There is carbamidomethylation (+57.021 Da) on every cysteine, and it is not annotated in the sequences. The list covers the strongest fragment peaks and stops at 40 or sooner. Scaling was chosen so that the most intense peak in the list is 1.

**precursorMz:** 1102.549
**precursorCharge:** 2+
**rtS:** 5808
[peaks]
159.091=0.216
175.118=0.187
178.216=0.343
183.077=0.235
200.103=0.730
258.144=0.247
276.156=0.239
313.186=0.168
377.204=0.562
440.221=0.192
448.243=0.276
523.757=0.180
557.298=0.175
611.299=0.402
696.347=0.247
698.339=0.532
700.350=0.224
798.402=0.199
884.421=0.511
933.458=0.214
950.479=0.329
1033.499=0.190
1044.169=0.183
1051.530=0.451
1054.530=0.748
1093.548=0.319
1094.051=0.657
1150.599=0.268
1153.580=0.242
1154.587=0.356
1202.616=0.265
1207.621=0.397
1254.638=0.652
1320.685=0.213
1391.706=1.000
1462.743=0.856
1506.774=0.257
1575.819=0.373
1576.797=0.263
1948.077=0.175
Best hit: AQIDSNIAHTVGLWSYATEK
Assignment confidence: 0.99
Runners-up: n/a
Calculated monoisotopic mass: 2203.0909 Da
Bond coverage: 15 of 19
From protein: Trafficking protein particle complex subunit 10 (TRAPPC10, P48553)
Observed mass: 2203.083 Da
Fragment assignments: 276.16 -> y2; 377.20 -> y3; 448.24 -> y4; 611.30 -> y5; 698.34 -> y6; 884.42 -> y7; 1054.53 -> y9; 1153.58 -> y10; 1254.64 -> y11; 1391.71 -> y12; 696.35 -> y12 2+; 1462.74 -> y13; 1575.82 -> y14; 200.10 -> b2; 313.19 -> b3; 950.48 -> b9; 1051.53 -> b10; 1150.60 -> b11; 1207.62 -> b12; 1320.69 -> b13; 1506.77 -> b14; 258.14 -> y2-H2O; 183.08 -> b2-NH3; 933.46 -> b9-NH3; 1033.50 -> b10-H2O; 1576.80 -> b15-NH3; 1093.55 -> prec-H2O 2+; 1094.05 -> prec-NH3 2+; 159.09 -> W immonium

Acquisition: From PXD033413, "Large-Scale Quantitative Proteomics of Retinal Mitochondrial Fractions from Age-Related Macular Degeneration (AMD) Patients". Origin (species): Homo sapiens. Sample conditions: material: retinal pigment epithelium, organelle-enriched fraction; clinical group: early AMD (Minnesota Grading System stage 2). The proteins had been digested by trypsin. Run on Orbitrap Fusion Lumos.